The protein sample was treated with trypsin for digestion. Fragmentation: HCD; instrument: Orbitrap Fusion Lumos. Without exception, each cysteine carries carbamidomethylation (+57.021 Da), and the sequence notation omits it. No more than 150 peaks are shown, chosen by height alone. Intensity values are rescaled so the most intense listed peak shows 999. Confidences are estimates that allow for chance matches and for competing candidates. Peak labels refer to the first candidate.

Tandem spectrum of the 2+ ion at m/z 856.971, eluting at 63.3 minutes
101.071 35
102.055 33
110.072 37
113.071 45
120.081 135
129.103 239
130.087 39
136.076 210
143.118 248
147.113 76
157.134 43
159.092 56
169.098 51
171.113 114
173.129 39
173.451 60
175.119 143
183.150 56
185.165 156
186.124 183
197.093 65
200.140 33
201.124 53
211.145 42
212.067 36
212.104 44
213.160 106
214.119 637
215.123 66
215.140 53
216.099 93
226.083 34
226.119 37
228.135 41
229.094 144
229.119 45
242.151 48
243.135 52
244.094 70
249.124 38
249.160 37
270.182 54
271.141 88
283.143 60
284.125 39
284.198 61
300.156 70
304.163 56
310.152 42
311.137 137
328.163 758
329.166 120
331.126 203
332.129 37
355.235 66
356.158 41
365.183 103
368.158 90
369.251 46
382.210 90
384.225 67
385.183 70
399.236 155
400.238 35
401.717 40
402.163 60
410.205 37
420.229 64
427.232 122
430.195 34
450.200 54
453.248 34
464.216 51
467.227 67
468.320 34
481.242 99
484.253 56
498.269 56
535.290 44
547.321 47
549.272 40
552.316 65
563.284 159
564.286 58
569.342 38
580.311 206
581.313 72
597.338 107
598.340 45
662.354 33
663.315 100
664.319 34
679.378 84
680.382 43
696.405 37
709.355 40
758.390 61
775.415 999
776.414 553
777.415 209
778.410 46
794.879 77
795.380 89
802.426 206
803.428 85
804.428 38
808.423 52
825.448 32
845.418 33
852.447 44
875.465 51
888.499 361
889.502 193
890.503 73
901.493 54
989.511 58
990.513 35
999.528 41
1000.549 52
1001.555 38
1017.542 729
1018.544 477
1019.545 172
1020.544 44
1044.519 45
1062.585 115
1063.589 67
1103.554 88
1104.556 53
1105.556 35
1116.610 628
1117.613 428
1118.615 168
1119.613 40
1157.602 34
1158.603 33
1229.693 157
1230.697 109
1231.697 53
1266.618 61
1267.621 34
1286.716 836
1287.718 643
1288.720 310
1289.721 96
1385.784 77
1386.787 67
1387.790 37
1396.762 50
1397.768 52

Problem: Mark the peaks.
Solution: y1 +R 175.12, y5 547.32, y7 +PM 775.42, y10 +IEV 1116.61, y11 +L 1229.69, y12 +G 1286.72, y13 +V 1385.78, b2 +VN 214.12, b3 +N 328.16, b4 +V 427.23, b5 +G 484.25, b6 +L 597.34, y7-NH3 758.39, b2-NH3 197.09, b3-H2O 310.15, b3-NH3 311.14, b4-NH3 410.21, b5-NH3 467.23, b6-NH3 580.31, a2 186.12, a4 399.24, a6 569.34, internal GL-CO 143.12, internal GL 171.11, internal EV-CO 201.12, internal TL 215.14, internal NN 229.09, internal EV 229.12, internal IE 243.14, internal VGL 270.18, internal NVG 271.14, internal GLI 284.20, internal NVGL 384.23, internal NNVG 385.18, imm E 102.06, b2 M+1 215.12, b3 M+1 329.17, a4 M+1 400.24, b6-NH3 M+1 581.31, b6 M+1 598.34, y7 M+1 776.41, y7 M+2 777.42, y10 M+1 1117.61, y10 M+2 1118.62, y10 M+3 1119.61, y11 M+1 1230.70, y11 M+2 1231.70, y12 M+1 1287.72, y12 M+2 1288.72, y12 M+3 1289.72, y13 M+1 1386.79, y13 M+2 1387.79

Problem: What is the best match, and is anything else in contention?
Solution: VNNVGLIEVPMGTTLR
Probability: 99%

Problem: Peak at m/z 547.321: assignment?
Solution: The peak at m/z 547.321 is y5: the last 5 residues (GTTLR), charge 1+.